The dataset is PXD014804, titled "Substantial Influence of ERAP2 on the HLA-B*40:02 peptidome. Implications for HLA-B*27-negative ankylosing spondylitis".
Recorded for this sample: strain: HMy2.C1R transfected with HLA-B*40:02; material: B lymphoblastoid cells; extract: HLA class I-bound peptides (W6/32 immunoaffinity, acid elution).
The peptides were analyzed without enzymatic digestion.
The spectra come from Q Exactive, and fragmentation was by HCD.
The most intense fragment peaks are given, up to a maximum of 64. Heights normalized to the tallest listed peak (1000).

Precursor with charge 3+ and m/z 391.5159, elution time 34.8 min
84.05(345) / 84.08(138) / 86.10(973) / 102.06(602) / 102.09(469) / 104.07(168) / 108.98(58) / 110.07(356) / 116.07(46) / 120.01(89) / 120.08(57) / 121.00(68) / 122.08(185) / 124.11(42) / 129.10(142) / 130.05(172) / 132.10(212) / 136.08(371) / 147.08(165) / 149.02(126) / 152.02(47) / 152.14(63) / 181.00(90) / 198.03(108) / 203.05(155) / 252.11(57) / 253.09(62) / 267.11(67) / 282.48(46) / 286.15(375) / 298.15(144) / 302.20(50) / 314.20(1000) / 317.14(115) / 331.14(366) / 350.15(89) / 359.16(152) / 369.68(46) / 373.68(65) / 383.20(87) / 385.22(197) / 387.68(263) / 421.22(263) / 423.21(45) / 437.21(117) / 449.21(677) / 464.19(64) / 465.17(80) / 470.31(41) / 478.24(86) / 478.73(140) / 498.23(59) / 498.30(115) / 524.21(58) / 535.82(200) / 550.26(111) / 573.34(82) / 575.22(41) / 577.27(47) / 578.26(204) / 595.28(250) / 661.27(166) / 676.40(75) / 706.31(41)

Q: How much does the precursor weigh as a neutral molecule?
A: Neutral mass = 3 × (m/z − 1.00728) = 1171.526 Da.

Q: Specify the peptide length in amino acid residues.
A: 9 residues.

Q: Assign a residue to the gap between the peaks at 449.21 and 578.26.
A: Peak-to-peak difference 129.05; matches glutamate (E), residue mass 129.04.

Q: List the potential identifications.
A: REYEPDHNL (0.99)

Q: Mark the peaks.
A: {"86.10": "L/I immonium", "449.21": "b3", "102.06": "E immonium", "286.15": "b2", "136.08": "Y immonium", "110.07": "H immonium", "84.05": "E-18 immonium", "421.22": "a3", "595.28": "y5", "132.10": "y1", "578.26": "b4", "298.15": "y5^2", "550.26": "a4", "350.15": "internal PDH", "383.20": "y3", "464.19": "internal PDHN", "498.23": "y4", "577.27": "y5-18", "706.31": "y6-18"}

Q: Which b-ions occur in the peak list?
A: b2, b3 and b4.

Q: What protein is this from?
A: Zinc finger protein 343 (ZNF343, Q6P1L6), residues 244 to 252.

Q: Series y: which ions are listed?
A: y1, y3, y4 and y5.

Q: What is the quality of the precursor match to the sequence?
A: Expected m/z 391.5159; deviation +0.1 ppm.